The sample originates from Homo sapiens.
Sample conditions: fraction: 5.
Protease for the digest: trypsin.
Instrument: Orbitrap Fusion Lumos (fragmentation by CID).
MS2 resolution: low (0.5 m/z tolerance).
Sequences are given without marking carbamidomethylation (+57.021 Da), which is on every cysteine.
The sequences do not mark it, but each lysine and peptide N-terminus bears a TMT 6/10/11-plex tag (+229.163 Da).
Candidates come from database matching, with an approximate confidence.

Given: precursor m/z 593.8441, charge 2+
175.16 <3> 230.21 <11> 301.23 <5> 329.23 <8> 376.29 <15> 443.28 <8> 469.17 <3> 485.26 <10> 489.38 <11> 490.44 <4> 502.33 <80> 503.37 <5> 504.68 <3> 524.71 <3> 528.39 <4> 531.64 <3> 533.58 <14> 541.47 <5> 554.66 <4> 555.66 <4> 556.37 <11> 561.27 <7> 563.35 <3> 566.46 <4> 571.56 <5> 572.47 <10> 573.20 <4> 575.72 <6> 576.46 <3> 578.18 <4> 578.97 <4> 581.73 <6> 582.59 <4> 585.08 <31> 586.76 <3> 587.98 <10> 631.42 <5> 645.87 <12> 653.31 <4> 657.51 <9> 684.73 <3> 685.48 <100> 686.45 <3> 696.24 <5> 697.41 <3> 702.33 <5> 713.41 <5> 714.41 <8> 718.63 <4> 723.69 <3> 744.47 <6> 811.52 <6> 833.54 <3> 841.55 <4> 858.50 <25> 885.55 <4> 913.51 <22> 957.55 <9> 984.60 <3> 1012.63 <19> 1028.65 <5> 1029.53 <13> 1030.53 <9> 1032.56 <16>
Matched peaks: b4 (685.48), y4 (502.33), prec-H2O^2 (585.08), y7 (858.50), b6 (913.51), b7 (1012.63), b3 (556.37), y4-NH3 (485.26), b1 (329.23), b2 (443.28), y6 (744.47), y4 13C (503.37), y5 (631.42), a1 (301.23), a6 (885.55), a3 (528.39), b4 13C (686.45), a7 (984.60), y1 (175.16)
Best candidate: VNLEPMVR, confident, 99%
Modified residues: only the fixed ones; Chemical formula: C49[13C]4H92N13[15N]O14S; Monoisotopic mass: 1185.6743 Da; From protein: Coiled-coil domain-containing protein 71L (CCDC71L, Q8N9Z2); Location: 219-226; Neutral mass: 1185.674 Da